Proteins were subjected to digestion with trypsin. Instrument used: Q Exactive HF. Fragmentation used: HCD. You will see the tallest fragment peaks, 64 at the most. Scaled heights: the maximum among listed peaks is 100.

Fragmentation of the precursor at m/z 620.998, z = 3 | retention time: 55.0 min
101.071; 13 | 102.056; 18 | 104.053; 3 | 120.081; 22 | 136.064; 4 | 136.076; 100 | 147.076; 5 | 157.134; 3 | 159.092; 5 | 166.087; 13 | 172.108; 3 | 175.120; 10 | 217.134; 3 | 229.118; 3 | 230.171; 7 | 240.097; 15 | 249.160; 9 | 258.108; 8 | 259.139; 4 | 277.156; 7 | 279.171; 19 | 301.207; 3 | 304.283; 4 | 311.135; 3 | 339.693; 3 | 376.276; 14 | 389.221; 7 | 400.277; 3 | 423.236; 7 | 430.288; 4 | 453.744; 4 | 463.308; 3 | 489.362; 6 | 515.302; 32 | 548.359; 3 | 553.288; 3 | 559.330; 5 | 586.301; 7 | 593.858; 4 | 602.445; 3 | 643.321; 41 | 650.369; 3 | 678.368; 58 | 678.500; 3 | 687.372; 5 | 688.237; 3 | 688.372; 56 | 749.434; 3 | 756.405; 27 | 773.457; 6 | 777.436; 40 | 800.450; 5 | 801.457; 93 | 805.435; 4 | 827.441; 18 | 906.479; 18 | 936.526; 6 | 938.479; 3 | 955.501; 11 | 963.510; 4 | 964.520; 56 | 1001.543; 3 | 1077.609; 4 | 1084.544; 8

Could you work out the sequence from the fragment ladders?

The precursor m/z of 620.998 at charge 3+ translates to a neutral mass of 1859.972 Da.

y series (read from the C-terminus; start 19.018, water plus a proton):
y1 175.120: +156.102 = R
y3 423.236: +248.116 = perhaps F + T (order unknown)
y4 586.301: +163.065 = Y
y5 643.321: +57.020 = G
y6 756.405: +113.084 = L/I
y7 827.441: +71.036 = A
y8 955.501: +128.060 = Q
y9 1084.544: +129.043 = E
The whole peptide (MH+) lies 776.44 above the last y ion, matching a stretch of undetermined residues

Reading from the N-terminal end, the b series starts at a proton (1.007):
b1 301.207: +300.200 = A with the terminal +229.16
b2 400.277: +99.070 = V
b3 515.302: +115.025 = D
b4 678.368: +163.066 = Y
b5 777.436: +99.068 = V
b6 906.479: +129.043 = E

So far the sequence reads [+229.1629]-AVDYVEQALGY{248.116}R, with masses in place of the unread parts. Each L may be isoleucine.

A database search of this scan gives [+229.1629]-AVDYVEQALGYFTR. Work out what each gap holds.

248.116 Da is FT, whose residues add up to 248.116.
Peptide mass: 1859.962 Da (calculated).

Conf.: 99%
Peak assignments:
| m/z | ion |
|---|---|
| 101.071 | imm Q |
| 102.056 | imm E |
| 120.081 | imm F |
| 136.076 | imm Y |
| 175.120 | y1 |
| 229.118 | int. VE |
| 230.171 | intact tag |
| 240.097 | int. EQ-H2O |
| 258.108 | int. EQ |
| 259.139 | y2-NH3 |
| 301.207 | b1 |
| 400.277 | b2 |
| 423.236 | y3 |
| 515.302 | b3 |
| 586.301 | y4 |
| 643.321 | y5 |
| 650.369 | a4 |
| 678.368 | b4 |
| 756.405 | y6 |
| 777.436 | b5 |
| 827.441 | y7 |
| 906.479 | b6 |
| 938.479 | y8-NH3 |
| 955.501 | y8 |
| 1084.544 | y9 |